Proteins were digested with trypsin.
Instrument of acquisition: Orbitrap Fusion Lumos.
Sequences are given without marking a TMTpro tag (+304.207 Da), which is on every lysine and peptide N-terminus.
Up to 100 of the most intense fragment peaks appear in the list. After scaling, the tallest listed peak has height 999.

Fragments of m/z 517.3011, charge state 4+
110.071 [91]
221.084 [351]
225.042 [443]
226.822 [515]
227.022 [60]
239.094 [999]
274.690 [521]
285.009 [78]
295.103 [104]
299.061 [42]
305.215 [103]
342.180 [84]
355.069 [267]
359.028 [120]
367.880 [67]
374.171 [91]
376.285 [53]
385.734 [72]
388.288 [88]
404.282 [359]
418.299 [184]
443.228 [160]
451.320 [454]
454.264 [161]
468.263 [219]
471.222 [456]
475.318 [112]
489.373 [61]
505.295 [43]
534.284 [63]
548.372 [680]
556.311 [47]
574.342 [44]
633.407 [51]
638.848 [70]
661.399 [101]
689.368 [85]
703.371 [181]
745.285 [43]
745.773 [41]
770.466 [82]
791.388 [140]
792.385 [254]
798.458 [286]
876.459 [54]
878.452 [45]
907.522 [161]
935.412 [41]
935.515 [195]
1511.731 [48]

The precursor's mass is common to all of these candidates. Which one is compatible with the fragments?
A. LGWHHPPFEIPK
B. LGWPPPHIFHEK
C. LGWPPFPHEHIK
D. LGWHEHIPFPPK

Answer: A (LGWHHPPFEIPK).

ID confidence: secure
Peak labels: 451.320 = y1 +K, 548.372 = y2 +P, 274.690 = y2(2+), 418.299 = b1 +L, 475.318 = b2 +G, 661.399 = b3 +W, 798.458 = b4 +H, 935.515 = b5 +H, 468.263 = b5(2+), 638.848 = b8(2+) +PPF, 703.371 = b9(2+) +E, 556.311 = b7-H2O(2+), 633.407 = a3, 770.466 = a4, 907.522 = a5, 342.180 = int PPF, 374.171 = int PFE, 471.222 = int PPFE, 110.071 = imm. H, 305.215 = whole tag